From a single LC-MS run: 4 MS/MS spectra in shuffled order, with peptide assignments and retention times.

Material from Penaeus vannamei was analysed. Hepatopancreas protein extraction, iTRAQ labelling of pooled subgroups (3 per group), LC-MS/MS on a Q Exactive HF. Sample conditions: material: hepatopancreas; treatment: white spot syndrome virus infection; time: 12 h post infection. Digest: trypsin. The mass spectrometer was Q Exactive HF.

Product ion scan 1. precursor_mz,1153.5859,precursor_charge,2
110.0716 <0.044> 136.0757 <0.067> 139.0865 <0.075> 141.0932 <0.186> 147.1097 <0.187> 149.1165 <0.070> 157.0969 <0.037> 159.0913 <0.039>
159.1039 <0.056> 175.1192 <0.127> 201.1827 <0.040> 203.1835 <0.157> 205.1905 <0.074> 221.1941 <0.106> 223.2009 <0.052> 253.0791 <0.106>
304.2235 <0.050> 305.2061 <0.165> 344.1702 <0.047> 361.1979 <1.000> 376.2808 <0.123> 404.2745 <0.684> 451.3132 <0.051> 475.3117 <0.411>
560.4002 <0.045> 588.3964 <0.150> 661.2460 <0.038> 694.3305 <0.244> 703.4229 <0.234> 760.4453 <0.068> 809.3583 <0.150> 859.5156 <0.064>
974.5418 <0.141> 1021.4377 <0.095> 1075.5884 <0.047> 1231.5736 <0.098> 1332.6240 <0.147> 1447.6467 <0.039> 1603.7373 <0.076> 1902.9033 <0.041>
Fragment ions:
361.1979 y2
404.2745 b1
475.3117 b2
694.3305 y5
703.4229 b4
809.3583 y6
588.3964 b3
1332.6240 y11
974.5418 b7
175.1192 y1
376.2808 a1
1231.5736 y10
1021.4377 y8
1603.7373 y14
760.4453 b5
859.5156 b6
1075.5884 b8
344.1702 y2-NH3
560.4002 a3
1902.9033 y17
1447.6467 y12
159.0913 immonium W
661.2460 int PDDAFD
157.0969 int GV
Top candidate: (+304.21)-VAIDGVDTPLPDDAFDWR (99%)
tR = 54.1 min

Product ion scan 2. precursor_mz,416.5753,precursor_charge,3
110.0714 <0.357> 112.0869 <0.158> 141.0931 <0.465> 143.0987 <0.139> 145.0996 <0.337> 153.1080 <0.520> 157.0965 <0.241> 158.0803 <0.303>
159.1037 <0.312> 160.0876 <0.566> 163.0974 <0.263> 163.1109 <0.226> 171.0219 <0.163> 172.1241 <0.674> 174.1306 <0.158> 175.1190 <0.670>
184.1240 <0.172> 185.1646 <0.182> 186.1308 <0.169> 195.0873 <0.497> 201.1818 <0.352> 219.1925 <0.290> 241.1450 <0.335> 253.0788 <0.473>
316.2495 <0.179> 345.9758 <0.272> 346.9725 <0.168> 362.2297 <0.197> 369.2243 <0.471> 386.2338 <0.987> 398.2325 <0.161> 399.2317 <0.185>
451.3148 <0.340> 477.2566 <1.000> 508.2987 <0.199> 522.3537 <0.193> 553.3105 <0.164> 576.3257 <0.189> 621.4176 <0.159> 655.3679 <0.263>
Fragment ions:
477.2566 b2
386.2338 y6^2+
175.1190 y1
369.2243 y3
655.3679 y5-NH3
508.2987 y4-NH3
362.2297 b1
576.3257 b3
112.0869 immonium R-NH3
Top candidate: (+304.21)-GDVFRPPR (95%)
tR = 27.9 min

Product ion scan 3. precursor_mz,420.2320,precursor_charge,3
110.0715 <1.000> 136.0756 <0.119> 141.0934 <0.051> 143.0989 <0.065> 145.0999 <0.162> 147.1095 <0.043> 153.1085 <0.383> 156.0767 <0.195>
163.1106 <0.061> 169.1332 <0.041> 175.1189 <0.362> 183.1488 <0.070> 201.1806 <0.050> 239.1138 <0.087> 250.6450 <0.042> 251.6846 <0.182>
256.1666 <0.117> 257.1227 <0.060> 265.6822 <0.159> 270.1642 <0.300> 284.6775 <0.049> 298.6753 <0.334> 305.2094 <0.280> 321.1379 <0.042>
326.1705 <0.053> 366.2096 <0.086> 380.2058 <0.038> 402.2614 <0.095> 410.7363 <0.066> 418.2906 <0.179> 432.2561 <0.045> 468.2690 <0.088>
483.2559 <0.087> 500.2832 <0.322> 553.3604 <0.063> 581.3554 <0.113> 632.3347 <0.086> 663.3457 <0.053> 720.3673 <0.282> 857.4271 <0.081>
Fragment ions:
110.0715 immonium H
175.1189 y1
298.6753 b3^2+
500.2832 y4
270.1642 b2^2+
720.3673 y6
136.0756 immonium Y
402.2614 b1
483.2559 y4-NH3
857.4271 y7
326.1705 int PLD
663.3457 y5
250.6450 y4^2+
380.2058 b4^2+
Top candidate: (+304.21)-PHGYPLDR (98%)
tR = 23.2 min

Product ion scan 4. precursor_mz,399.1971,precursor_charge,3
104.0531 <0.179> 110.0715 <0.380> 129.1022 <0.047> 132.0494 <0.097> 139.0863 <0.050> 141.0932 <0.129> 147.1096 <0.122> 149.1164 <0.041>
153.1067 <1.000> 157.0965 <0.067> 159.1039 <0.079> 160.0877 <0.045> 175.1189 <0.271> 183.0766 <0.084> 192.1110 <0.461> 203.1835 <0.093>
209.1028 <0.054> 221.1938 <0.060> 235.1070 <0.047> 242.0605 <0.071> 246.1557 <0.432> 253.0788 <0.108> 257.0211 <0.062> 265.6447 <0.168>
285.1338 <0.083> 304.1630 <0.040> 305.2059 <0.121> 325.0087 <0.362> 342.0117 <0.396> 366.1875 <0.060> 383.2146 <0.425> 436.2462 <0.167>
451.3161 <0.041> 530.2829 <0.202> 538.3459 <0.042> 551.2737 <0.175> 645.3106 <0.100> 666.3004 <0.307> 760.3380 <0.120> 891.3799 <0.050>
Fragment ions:
192.1110 y3^2+
246.1557 y2
383.2146 y3
110.0715 immonium H
666.3004 b3
175.1189 y1
530.2829 y4
104.0531 immonium M
551.2737 b2
265.6447 y4^2+
760.3380 y6
645.3106 y5
285.1338 int FH
366.1875 y3-NH3
209.1028 int HA
Top candidate: (+304.21)-MDDFHAR (99%)
tR = 25.5 min